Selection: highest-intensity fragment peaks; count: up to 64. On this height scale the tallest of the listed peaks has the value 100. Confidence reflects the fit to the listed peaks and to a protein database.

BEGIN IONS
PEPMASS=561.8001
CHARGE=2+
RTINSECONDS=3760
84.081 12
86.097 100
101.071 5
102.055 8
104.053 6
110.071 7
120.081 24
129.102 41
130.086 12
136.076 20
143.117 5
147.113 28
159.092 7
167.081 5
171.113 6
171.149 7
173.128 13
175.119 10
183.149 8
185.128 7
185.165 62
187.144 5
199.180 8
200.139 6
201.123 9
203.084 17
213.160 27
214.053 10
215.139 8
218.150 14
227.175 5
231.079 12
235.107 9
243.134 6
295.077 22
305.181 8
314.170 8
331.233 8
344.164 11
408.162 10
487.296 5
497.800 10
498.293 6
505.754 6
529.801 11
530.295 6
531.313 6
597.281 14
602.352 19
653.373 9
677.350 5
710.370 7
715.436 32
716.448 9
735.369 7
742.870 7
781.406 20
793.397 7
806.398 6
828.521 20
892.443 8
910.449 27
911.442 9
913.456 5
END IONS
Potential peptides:
  M(+15.99)M(+15.99)LLAAELAK: 0.50
  M(+15.99)M(+15.99)ILAAELAK: 0.50
These differ only by I and L, which have the same mass.
Measured neutral mass: 1121.586 Da
Marked peaks (top candidate): 84.08 (imm. K-17), 86.10 (imm. L/I), 102.06 (imm. E), 104.05 (imm. M), 129.10 (y1-18), 130.09 (y1-17), 147.11 (y1), 200.14 (y2-18), 201.12 (y2-17), 218.15 (y2), 231.08 (b2-64), 295.08 (b2), 314.17 (int. AEL), 331.23 (y3), 344.16 (b3-64), 408.16 (b3), 529.80 (prec-64(2+)), 531.31 (y5), 602.35 (y6), 715.44 (y7), 828.52 (y8)

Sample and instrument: Enzyme: trypsin.